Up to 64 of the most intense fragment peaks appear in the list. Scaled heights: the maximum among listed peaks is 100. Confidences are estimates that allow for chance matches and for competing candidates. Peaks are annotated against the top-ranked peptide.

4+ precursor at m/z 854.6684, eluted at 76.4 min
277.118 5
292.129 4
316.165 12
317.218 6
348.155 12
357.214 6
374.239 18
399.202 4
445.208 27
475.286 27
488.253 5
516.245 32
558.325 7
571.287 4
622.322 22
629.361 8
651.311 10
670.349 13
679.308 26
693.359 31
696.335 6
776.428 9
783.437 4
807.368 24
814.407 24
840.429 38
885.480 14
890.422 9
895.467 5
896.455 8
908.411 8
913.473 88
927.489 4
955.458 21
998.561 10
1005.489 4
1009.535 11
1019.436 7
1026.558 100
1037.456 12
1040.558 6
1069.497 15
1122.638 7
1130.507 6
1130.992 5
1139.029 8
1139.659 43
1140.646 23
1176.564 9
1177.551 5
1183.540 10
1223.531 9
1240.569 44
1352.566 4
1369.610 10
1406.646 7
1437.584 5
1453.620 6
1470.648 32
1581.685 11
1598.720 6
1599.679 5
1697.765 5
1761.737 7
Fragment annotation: {"1026.558": "b_10", "913.473": "b_9", "1240.569": "y_12", "1139.659": "b_11", "840.429": "y_8", "516.245": "PAFEA internal", "1470.648": "y_14", "693.359": "y_7", "445.208": "PAFE internal", "475.286": "y_5", "679.308": "PAFEAY internal", "814.407": "b_8", "622.322": "y_6", "955.458": "y_9", "374.239": "y_4", "1069.497": "y_10", "885.480": "a_9", "670.349": "b_6", "316.165": "PAF internal", "348.155": "AFE internal", "1009.535": "b_10-NH3", "1581.685": "y_15-NH3", "1369.610": "y_13", "1183.540": "y_11", "998.561": "a_10", "1223.531": "y_12-NH3", "1176.564": "y_12-CH4SO", "776.428": "y_8-CH4SO", "908.411": "y_17-NH3^2", "896.455": "b_9-NH3", "629.361": "y_7-CH4SO", "558.325": "y_6-CH4SO", "1406.646": "y_14-CH4SO", "1130.507": "y_21-NH3^2", "357.214": "y_4-NH3", "317.218": "y_3", "1453.620": "y_14-NH3", "1598.720": "y_15", "895.467": "b_9-H2O", "277.118": "FE internal", "292.129": "YQ internal", "1352.566": "y_13-NH3", "571.287": "b_5"}
Top candidate: AKQENVSGVLLPAFEAYQTEGNNDFAM[Oxidation]TGLGK
Confidence: 0.99
Formula: C149H231N39O51S
Calculated mass: 3414.6402 Da
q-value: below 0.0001
From protein: Vacuolar ATP synthase subunit D (SMACR_03798, A0A8S9A0P1)
Neutral mass: 3414.644 Da
Residues whose order the peaks leave open: A1-N5, S7-G8, P12-Y17, L30-K32

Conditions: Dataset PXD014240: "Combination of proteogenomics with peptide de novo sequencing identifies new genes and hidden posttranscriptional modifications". The sample was prepared from Sordaria macrospora. Recorded for this sample: strain: R19027 (wild type); genotype: wild type; genome: PRJNA391581; material: mycelium; time: 7 days; medium: BMM liquid medium; method: trypsin digestion, pH 8. Peptides were produced with trypsin as the protease.